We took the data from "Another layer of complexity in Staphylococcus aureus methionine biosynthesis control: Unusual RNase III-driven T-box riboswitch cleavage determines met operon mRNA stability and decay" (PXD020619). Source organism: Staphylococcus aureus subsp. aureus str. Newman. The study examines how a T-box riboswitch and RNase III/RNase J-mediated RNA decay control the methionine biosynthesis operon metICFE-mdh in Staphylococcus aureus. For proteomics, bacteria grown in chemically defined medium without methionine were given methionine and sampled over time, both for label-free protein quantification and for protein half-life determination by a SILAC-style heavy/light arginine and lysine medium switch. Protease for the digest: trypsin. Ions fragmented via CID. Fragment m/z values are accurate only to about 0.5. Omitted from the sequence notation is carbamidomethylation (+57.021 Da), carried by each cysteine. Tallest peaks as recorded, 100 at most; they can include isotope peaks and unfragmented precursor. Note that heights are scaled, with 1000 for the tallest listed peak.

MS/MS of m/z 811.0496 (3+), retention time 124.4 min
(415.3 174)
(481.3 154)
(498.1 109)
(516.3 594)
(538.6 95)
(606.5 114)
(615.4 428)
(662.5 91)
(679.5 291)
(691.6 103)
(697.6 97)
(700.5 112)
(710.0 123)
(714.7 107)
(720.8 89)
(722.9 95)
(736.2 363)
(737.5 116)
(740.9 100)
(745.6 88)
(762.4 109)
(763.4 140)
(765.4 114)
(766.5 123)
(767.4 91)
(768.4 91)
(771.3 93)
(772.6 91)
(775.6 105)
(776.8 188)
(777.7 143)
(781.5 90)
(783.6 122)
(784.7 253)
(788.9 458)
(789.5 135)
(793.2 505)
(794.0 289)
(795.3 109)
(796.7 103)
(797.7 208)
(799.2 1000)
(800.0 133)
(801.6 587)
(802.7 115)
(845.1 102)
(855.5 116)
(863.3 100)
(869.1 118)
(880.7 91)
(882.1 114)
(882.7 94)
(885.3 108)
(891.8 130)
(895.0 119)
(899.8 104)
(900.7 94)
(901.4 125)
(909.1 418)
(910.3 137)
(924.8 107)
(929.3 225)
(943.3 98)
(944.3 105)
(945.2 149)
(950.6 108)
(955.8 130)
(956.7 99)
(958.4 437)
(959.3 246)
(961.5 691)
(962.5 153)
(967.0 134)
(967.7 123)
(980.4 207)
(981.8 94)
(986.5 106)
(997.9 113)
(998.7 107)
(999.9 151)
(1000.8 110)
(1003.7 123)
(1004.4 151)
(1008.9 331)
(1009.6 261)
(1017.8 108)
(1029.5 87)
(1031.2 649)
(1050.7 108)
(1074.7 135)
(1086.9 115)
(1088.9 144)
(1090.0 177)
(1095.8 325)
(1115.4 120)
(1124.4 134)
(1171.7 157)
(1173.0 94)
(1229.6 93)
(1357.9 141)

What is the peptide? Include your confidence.
AAVEGDEAK[Label:13C(6)15N(2)]EYWLCWVTTER[Label:13C(6)15N(4)], probability 99%

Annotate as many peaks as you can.
* 415.3 = y3
* 516.3 = y4
* 615.4 = y5
* 679.5 = b12++
* 736.2 = b13++
* 801.6 = y6
* 802.7 = y6 13C
* 845.1 = y12++
* 880.7 = y13++
* 909.1 = b15++
* 945.2 = y14++
* 958.4 = b16++
* 961.5 = y7
* 962.5 = y7 13C
* 1008.9 = b17++
* 1031.2 = y16++
* 1074.7 = y8
* 1095.8 = y17++
* 1171.7 = b11

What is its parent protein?
Uncharacterized protein (NWMN_0576, A0A0H3K7A0), residues 74 to 93.